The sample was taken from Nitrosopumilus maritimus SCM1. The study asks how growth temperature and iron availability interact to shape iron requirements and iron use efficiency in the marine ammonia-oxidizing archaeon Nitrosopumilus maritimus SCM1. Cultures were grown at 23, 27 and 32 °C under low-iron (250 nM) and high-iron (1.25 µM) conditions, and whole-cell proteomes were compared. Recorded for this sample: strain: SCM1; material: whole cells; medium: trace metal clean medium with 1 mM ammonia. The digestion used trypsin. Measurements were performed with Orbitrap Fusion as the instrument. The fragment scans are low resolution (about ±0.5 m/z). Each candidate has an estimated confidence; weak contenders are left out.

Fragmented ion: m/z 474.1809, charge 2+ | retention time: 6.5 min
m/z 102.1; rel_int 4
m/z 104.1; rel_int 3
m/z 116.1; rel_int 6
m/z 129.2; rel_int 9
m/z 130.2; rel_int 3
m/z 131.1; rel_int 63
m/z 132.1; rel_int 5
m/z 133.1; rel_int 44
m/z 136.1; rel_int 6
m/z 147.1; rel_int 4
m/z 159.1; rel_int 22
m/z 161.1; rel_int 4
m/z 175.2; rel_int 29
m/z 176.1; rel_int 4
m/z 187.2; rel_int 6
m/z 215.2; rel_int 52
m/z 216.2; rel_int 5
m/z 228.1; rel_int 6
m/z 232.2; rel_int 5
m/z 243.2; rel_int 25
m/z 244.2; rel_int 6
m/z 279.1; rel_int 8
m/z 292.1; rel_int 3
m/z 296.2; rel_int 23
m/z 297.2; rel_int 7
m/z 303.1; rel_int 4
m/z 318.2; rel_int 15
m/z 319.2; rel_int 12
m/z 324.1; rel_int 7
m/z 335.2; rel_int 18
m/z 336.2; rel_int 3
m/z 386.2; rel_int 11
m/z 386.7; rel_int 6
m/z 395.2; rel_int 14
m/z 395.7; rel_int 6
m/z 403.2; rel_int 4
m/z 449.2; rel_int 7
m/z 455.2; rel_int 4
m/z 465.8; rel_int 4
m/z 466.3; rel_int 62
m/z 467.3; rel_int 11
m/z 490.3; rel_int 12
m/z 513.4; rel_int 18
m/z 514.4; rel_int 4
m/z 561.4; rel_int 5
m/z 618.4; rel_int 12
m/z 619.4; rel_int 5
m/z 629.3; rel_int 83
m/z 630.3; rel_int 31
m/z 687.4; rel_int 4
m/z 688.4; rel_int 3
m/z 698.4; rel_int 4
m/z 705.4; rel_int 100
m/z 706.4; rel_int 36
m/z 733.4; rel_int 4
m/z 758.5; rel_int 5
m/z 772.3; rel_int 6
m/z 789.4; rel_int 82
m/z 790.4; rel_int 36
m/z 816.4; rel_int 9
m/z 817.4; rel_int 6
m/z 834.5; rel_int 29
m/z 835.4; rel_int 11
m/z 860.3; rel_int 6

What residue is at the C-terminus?
R (arginine).

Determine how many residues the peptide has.
Length: 7 residues.

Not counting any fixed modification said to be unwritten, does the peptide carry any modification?
The answer is yes: carbamidomethylation on C3 and carbamidomethylation on C6.

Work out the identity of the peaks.
175.2	y1
335.2	y2
466.3	y3
629.3	y4
789.4	y5
395.2	y5(2+)
860.3	y6
159.1	b2
319.2	b3
318.2	y2-NH3
449.2	y3-NH3
772.3	y5-NH3
131.1	a2
104.1	imm(M)
136.1	imm(Y)
467.3	y3 iso1
630.3	y4 iso1
790.4	y5 iso1

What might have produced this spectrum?
SAC[+57.0215]YMC[+57.0215]R, probability 99%

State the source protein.
Methionine adenosyltransferase (Nmar_0085, A9A124), residues 277 to 283.